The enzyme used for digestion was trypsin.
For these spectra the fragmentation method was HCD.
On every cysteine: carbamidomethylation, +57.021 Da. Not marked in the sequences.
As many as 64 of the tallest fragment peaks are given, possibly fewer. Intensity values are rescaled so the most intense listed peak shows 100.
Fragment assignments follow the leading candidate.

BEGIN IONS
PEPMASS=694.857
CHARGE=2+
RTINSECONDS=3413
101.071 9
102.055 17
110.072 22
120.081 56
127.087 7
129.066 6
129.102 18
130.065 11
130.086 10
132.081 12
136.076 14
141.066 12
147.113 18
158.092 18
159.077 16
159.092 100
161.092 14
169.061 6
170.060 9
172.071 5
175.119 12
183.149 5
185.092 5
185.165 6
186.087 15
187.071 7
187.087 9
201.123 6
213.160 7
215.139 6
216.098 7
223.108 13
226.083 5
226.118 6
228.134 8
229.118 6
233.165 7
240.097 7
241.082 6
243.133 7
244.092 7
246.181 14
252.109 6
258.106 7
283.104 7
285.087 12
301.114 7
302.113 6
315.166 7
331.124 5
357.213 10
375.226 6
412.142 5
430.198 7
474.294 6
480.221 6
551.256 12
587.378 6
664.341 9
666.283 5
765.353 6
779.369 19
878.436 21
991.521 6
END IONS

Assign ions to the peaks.
102.055	immonium E
129.102	y1-H2O+
130.086	y1-NH3+
147.113	y1+
159.077	a2+
159.092	immonium W
169.061	b2-H2O+
187.071	b2+
246.181	y2+
315.166	internal TNV
331.124	internal DTN
357.213	y3-H2O+
375.226	y3+
474.294	y4+
587.378	y5+

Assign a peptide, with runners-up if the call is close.
DAWDTNVLVEVK
Conf.: 99%